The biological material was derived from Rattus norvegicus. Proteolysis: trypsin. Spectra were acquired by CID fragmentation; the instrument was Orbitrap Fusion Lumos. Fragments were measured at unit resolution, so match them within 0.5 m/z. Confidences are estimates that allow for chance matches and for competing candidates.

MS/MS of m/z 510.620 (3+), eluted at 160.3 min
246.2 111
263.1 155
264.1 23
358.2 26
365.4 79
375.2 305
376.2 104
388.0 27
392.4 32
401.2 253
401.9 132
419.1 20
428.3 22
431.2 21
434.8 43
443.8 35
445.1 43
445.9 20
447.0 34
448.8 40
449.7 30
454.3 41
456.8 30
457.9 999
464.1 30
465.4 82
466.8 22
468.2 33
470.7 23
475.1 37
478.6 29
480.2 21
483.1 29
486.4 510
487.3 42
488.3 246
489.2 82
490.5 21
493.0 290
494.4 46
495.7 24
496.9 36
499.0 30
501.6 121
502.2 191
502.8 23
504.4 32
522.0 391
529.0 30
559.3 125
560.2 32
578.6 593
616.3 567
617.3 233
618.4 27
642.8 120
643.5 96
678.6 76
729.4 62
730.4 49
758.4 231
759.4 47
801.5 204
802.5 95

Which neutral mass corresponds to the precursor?
M = (m/z − 1.00728) × 3 = 1528.838 Da.

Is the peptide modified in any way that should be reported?
Yes, specifically a TMT 6/10/11-plex tag on the N-terminus.

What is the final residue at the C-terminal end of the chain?
R (arginine).

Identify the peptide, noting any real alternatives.
1. (tmt)-NVATDALGALEAR (confidence 0.99)

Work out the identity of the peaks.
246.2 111 y2
263.1 155 unassigned
264.1 23 unassigned
358.2 26 y3-NH3
365.4 79 unassigned
375.2 305 y3
376.2 104 y3 iso1
388.0 27 unassigned
392.4 32 unassigned
401.2 253 b6++ or y8++
401.9 132 unassigned
419.1 20 unassigned
428.3 22 unassigned
431.2 21 unassigned
434.8 43 unassigned
443.8 35 unassigned
445.1 43 unassigned
445.9 20 unassigned
447.0 34 unassigned
448.8 40 unassigned
449.7 30 unassigned
454.3 41 unassigned
456.8 30 unassigned
457.9 999 b7++
464.1 30 unassigned
465.4 82 unassigned
466.8 22 unassigned
468.2 33 unassigned
470.7 23 unassigned
475.1 37 unassigned
478.6 29 unassigned
480.2 21 unassigned
483.1 29 unassigned
486.4 510 b8++ or a3
487.3 42 unassigned
488.3 246 y4
489.2 82 y4 iso1
490.5 21 unassigned
493.0 290 unassigned
494.4 46 unassigned
495.7 24 unassigned
496.9 36 unassigned
499.0 30 unassigned
501.6 121 unassigned
502.2 191 unassigned
502.8 23 unassigned
504.4 32 unassigned
522.0 391 b9++
529.0 30 unassigned
559.3 125 y5
560.2 32 y5 iso1
578.6 593 b10++
616.3 567 y6
617.3 233 y6 iso1
618.4 27 unassigned
642.8 120 b11++
643.5 96 unassigned
678.6 76 unassigned
729.4 62 y7
730.4 49 unassigned
758.4 231 unassigned
759.4 47 unassigned
801.5 204 b6
802.5 95 b6 iso1

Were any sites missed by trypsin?
No missed cleavages.